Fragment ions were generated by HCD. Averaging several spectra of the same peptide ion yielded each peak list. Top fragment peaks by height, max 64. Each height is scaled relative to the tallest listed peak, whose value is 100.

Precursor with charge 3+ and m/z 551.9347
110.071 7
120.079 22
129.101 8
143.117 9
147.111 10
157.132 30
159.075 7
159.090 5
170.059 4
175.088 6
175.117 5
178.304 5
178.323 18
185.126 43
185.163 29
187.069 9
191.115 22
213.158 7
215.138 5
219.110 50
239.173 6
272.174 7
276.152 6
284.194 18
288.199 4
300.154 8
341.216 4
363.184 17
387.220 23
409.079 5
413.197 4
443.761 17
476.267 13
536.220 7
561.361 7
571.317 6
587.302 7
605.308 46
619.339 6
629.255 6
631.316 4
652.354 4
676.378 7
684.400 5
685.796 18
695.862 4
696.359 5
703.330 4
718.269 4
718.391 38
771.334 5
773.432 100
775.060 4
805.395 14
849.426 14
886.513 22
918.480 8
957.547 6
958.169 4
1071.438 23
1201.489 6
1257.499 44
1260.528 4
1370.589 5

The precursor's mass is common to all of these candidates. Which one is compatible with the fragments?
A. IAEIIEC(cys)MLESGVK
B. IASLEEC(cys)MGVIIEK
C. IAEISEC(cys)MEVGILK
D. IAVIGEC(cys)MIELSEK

Answer D: IAVIGEC(cys)MIELSEK. b and y ions matched in the spectrum: 2 for A, 3 for B, 2 for C and 15 for D.

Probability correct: 0.99
Assignments: y5 = 605.308, y10 = 1257.499, b2 = 185.126, y6 = 718.391, a2 = 157.132, y8 = 1071.438, y11(2+) = 685.796, b3 = 284.194, y3 = 363.184, y7 = 849.426, y4 = 476.267, y1 = 147.111, internal-IGE = 300.154, y1-18 = 129.101, y8(2+) = 536.220, y5-18 = 587.302, y2 = 276.152, y10(2+) = 629.255, y11 = 1370.589, internal-GEC(cys) = 409.079, internal-AVIG = 341.216